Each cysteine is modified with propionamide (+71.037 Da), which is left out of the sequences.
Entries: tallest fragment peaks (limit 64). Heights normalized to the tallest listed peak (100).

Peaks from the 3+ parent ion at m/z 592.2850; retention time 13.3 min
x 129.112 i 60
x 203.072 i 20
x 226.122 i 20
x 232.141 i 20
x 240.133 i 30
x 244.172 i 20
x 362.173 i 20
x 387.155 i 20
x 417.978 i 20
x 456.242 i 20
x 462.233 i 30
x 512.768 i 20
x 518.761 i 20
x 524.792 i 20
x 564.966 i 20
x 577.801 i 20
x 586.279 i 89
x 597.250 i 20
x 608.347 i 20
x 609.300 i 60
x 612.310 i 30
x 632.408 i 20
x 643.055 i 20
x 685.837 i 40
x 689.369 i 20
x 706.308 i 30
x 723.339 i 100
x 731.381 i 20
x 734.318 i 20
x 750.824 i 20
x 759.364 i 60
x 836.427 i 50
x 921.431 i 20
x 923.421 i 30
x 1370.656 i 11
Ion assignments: 232.141 y2, 462.233 y4, 609.300 y5, 723.339 y6, 362.173 y6^2+, 836.427 y7, 612.310 y11^2+, 1370.656 y12, 685.837 y12^2+, 759.364 y13^2+, 706.308 y6-NH3, 240.133 b2-H2O, 921.431 b8-H2O, 586.279 parent-H2O^3+
Best hit: EKM[+15.9949]FSGDKINFTEGR
Match confidence: 99%
Close rivals: none in contention
Molecular formula: C76H119N21O26S | Calculated mass: 1773.8356 Da | Share of listed intensity explained: 56% | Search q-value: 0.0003 | Observed mass: 1773.833 Da | Order taken from the database: E1-K2, S5-K8, T12-E13, G14-R15

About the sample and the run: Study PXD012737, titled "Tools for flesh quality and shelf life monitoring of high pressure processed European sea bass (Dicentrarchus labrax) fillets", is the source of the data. The sample was obtained from Dicentrarchus labrax. The sample: run type: pooled QC. The enzyme used for digestion was trypsin. The data come from TripleTOF 5600.